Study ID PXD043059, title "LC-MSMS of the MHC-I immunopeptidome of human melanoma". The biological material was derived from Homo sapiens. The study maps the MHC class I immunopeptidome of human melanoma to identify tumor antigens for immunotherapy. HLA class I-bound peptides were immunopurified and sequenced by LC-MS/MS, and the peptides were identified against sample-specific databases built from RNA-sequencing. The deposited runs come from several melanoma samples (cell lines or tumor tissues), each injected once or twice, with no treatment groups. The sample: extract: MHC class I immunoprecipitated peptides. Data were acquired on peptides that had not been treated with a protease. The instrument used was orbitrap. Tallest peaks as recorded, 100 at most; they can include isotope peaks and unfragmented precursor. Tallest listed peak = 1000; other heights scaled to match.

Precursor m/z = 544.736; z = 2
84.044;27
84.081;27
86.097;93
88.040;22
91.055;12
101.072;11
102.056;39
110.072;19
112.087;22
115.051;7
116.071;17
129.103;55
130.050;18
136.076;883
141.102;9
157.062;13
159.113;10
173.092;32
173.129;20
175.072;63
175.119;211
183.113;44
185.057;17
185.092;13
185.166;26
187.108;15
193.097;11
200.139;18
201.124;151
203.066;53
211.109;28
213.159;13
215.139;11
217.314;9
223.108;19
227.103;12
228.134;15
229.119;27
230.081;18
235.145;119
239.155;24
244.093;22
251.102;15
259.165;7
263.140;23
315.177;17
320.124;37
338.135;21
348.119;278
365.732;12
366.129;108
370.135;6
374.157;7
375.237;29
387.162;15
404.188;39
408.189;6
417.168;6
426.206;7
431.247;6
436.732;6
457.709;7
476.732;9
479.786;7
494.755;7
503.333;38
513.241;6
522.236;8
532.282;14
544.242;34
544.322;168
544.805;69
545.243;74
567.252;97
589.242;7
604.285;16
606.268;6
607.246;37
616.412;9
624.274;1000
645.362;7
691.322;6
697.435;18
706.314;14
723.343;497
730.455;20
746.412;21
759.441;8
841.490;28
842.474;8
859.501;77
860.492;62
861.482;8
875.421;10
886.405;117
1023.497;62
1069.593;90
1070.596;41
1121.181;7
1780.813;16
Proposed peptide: DSYVGYNDR, 0.99
Mods: none | Chemical formula: C46H65N13O18 | Calculated mass: 1087.4571 Da | Share of listed intensity explained: 65% | Bond coverage: 6 of 8 | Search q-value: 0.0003 | Protein's organism: Homo sapiens | Precursor neutral mass: 1087.457 Da | Order not fixed by the main ion series: D1-S2, N7-D8
Identified fragments:
88.040 a1
112.087 imm. R-NH3
136.076 imm. Y
175.072 a2
175.119 y1
185.057 b2-H2O
203.066 b2
223.108 int(SY-CO)
235.145 int(YV-CO)
251.102 int(SY)
263.140 int(YV)
338.135 a3
348.119 b3-H2O
366.129 b3
387.162 y3-NH3
404.188 y3
567.252 y4
606.268 y5-H2O
607.246 y5-NH3
624.274 y5
706.314 y6-NH3
723.343 y6
886.405 y7